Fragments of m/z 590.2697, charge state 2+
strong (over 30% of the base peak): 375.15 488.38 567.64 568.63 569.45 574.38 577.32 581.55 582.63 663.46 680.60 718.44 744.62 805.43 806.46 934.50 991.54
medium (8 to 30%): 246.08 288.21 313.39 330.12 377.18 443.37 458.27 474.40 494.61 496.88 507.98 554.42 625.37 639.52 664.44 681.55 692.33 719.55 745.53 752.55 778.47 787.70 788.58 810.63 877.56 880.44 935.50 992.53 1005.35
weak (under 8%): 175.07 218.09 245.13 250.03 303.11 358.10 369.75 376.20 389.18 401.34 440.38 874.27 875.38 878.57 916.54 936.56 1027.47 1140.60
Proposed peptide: (+57.02)-MGESDDSILR (medium); alternatively M(+57.02)GESDDSILR (very low)
Same sequence; the site is what is uncertain.
Measured neutral mass: 1178.525 Da
Explained peaks (best match):
175.07	y1
288.21	y2
401.34	y3
488.38	y4
718.44	y6
805.43	y7
934.50	y8
991.54	y9
246.08	b2
375.15	b3
577.32	b5
692.33	b6
1005.35	b9
916.54	y8-H2O
874.27	b8-H2O
218.09	a2
581.55	precursor-H2O 2+
376.20	b3 M+1
719.55	y6 M+1
806.46	y7 M+1
935.50	y8 M+1
992.53	y9 M+1

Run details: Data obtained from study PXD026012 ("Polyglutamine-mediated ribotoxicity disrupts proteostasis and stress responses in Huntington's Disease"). The study's record names Homo sapiens and Mus musculus. Sample details: method: CID, ion trap MS/MS peak list (MaxQuant). The protease used was trypsin. The fragment scans are low resolution (about ±0.5 m/z).